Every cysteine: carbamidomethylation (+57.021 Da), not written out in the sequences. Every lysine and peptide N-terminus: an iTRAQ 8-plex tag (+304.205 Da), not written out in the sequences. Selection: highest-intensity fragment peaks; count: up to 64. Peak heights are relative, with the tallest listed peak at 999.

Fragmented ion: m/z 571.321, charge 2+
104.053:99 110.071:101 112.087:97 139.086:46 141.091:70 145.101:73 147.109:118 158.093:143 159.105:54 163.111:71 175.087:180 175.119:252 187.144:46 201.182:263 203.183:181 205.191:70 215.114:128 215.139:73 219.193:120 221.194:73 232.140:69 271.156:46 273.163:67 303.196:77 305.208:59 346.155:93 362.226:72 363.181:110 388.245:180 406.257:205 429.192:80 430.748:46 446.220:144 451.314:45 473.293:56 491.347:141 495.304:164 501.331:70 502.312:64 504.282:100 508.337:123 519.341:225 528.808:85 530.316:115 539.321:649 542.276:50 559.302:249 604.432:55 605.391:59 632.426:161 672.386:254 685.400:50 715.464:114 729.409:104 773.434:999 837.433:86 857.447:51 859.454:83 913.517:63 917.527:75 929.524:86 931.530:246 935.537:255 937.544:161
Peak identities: {"y1": 175.119, "y2": 232.140, "y3": 363.181, "b1": 406.257, "b2": 519.341, "b3": 632.426, "y1-17": 158.093, "y2-17": 215.114, "y3-17": 346.155, "y4-64": 446.220, "y5-64": 559.302, "y6-64": 672.386, "b2-18": 501.331, "b4-64": 715.464, "a2": 491.347, "a3": 604.432, "precursor-64^2+": 539.321, "immonium M": 104.053, "immonium R-17": 112.087}
Shortlist:
1. TILM(+15.99)MGR (95%)
Intensity explained: 38% | Cleavages seen: 6 of 6 | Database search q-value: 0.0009

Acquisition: The sample comes from Capra hircus. The sample: strain: Anhui white goat; material: ovary; itraq mix: prepubertal and pubertal ovaries. The sample was digested using trypsin. Data were collected on Q Exactive HF.